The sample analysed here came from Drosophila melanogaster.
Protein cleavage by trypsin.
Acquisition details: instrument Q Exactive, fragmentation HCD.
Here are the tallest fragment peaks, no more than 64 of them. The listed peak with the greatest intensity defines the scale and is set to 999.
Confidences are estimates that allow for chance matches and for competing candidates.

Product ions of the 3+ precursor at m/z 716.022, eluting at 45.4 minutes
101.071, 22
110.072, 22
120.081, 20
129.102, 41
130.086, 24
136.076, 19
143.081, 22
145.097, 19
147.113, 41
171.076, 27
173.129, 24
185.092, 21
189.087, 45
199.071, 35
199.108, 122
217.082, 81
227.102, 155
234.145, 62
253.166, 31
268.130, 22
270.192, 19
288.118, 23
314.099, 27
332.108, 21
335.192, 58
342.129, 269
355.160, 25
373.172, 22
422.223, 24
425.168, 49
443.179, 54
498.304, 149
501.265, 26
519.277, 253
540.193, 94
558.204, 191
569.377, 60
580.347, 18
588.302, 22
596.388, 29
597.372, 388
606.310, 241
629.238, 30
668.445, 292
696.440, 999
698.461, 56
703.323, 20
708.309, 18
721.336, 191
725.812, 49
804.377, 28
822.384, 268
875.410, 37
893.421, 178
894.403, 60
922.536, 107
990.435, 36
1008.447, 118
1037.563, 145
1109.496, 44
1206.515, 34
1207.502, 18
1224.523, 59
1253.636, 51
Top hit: IRVEVVPEDTDATDSPSTSK [0.99]
Mods: none | Elemental formula: C89H148N24O37 | Monoisotopic mass: 2145.0437 Da | Explained intensity: 91% | Bonds covered: 16 of 19 | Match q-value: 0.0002 | Organism: Drosophila melanogaster
Annotated peaks:
101.071, 22 <unknown>
110.072, 22 <unknown>
120.081, 20 <unknown>
129.102, 41 <y1-18>
130.086, 24 <y1-17>
136.076, 19 <unknown>
143.081, 22 <unknown>
145.097, 19 <unknown>
147.113, 41 <y1>
171.076, 27 <internal ST-18>
173.129, 24 <unknown>
185.092, 21 <internal SP>
189.087, 45 <internal ST>
199.071, 35 <internal DT-18>
199.108, 122 <internal PE-28>
217.082, 81 <internal DT>
227.102, 155 <internal PE>
234.145, 62 <y2>
253.166, 31 <b2-17>
268.130, 22 <unknown>
270.192, 19 <b2>
288.118, 23 <internal TDA>
314.099, 27 <internal DTD-18>
332.108, 21 <internal DTD>
335.192, 58 <y3>
342.129, 269 <internal PED>
355.160, 25 <unknown>
373.172, 22 <internal SPST>
422.223, 24 <y4>
425.168, 49 <unknown>
443.179, 54 <internal PEDT>
498.304, 149 <b4>
501.265, 26 <y5-18>
519.277, 253 <y5>
540.193, 94 <unknown>
558.204, 191 <internal PEDTD>
569.377, 60 <a5>
580.347, 18 <b5-17>
588.302, 22 <y6-18>
596.388, 29 <unknown>
597.372, 388 <b5>
606.310, 241 <y6>
629.238, 30 <internal PEDTDA>
668.445, 292 <a6>
696.440, 999 <b6>
698.461, 56 <unknown>
703.323, 20 <y7-18>
708.309, 18 <unknown>
721.336, 191 <y7>
725.812, 49 <y14^2>
804.377, 28 <y8-18>
822.384, 268 <y8>
875.410, 37 <y9-18>
893.421, 178 <y9>
894.403, 60 <unknown>
922.536, 107 <b8>
990.435, 36 <y10-18>
1008.447, 118 <y10>
1037.563, 145 <b9>
1109.496, 44 <y11>
1206.515, 34 <y12-18>
1207.502, 18 <y12-17>
1224.523, 59 <y12>
1253.636, 51 <b11>